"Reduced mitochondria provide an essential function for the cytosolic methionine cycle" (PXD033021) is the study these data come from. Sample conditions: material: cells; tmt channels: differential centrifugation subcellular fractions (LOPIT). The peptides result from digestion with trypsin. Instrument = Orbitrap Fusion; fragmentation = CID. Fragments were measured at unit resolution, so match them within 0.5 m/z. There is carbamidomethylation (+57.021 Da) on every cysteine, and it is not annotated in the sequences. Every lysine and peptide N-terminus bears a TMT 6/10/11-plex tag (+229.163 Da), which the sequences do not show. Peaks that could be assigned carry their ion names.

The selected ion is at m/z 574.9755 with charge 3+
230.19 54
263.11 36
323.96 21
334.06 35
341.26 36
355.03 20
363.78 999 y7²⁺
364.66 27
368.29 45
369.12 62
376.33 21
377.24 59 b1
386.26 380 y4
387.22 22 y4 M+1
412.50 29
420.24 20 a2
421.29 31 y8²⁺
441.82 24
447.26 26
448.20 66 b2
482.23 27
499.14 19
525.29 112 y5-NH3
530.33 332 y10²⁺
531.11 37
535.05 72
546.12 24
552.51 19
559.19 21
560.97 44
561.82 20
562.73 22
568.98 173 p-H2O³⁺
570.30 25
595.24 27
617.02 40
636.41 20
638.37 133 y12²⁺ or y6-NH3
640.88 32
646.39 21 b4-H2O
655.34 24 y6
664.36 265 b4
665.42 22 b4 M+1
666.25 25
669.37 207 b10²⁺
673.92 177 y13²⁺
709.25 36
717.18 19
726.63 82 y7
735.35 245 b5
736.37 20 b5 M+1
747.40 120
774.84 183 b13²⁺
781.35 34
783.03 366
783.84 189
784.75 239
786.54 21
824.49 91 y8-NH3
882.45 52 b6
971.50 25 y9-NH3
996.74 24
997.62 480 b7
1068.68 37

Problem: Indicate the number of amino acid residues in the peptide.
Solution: Number of residues: 14.

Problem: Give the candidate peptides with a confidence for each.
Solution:
1) FASEAFDALRPGGR, 0.99